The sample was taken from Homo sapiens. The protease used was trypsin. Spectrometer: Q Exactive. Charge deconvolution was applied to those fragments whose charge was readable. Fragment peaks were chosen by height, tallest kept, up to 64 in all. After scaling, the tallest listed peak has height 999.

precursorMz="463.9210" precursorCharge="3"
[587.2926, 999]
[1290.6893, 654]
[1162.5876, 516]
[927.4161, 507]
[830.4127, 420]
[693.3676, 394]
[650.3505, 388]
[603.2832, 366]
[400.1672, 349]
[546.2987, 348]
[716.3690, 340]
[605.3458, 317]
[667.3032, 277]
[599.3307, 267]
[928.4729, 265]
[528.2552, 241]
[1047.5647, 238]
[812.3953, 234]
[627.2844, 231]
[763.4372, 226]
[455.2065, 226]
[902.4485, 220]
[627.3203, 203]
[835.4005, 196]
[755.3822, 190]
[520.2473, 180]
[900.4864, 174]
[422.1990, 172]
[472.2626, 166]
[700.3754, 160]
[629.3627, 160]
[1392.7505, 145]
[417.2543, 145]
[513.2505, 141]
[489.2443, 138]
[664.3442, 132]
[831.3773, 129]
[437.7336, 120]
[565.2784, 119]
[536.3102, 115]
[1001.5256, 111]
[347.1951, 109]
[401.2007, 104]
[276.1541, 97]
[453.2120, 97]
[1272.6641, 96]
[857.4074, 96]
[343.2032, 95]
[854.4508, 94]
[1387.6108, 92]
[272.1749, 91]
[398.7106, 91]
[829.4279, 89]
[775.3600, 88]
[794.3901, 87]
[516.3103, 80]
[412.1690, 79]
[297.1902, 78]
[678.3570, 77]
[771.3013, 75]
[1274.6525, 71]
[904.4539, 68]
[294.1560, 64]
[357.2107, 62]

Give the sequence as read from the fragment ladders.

Neutral precursor mass: 1388.741 Da, from m/z 463.9210 at charge 3+.

The y ladder begins at 19.018 (water plus a proton) and is read from the C-terminus:
y2 276.1541: +257.1363 = perhaps A + W, or E + K, or R + T (order unknown)
y4 536.3102: +260.1561 = perhaps F + L/I (order unknown)
y5 650.3505: +114.0403 = N
y6 763.4372: +113.0867 = L/I
y7 900.4864: +137.0492 = H
y8 1047.5647: +147.0783 = F
y9 1162.5876: +115.0229 = D
y10 1290.6893: +128.1017 = K
Subtract the last y ion from the whole peptide (MH+): 99.06 = V

b ions: N-terminus first, starting mass one proton (1.007):
b? 343.2032: +342.1959 = perhaps R + W (order unknown)
b? 627.3203: +284.1171 = perhaps F + H (order unknown)
b? 854.4508: +227.1305 = perhaps A + R, or L/I + N, or Q + V (order unknown)
b? 1001.5256: +147.0748 = F
Last b -> MH+ - H2O (whole peptide): 370.21 = a stretch of undetermined residues

b 1001.5256 plus y 276.1541 differs from the neutral mass plus two protons by 113.08 = L/I

Sequence with mass gaps: VKDFHLNFL[257.1363 Da]. L = Leu or Ile.

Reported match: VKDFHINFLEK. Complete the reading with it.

The gap of 257.1363 is EK, calculated 257.138.
Calculated mass 1388.745 Da; observed 1388.741 Da.

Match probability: 99%
Peaks accounted for:
| m/z | ion |
|---|---|
| 276.1541 | y2 |
| 343.2032 | b3 |
| 472.2626 | b4-18 |
| 528.2552 | KDFH internal |
| 536.3102 | y4 |
| 599.3307 | a5 |
| 627.3203 | b5 |
| 650.3505 | y5 |
| 763.4372 | y6 |
| 854.4508 | b7 |
| 900.4864 | y7 |
| 1001.5256 | b8 |
| 1047.5647 | y8 |
| 1162.5876 | y9 |
| 1272.6641 | y10-18 |
| 1290.6893 | y10 |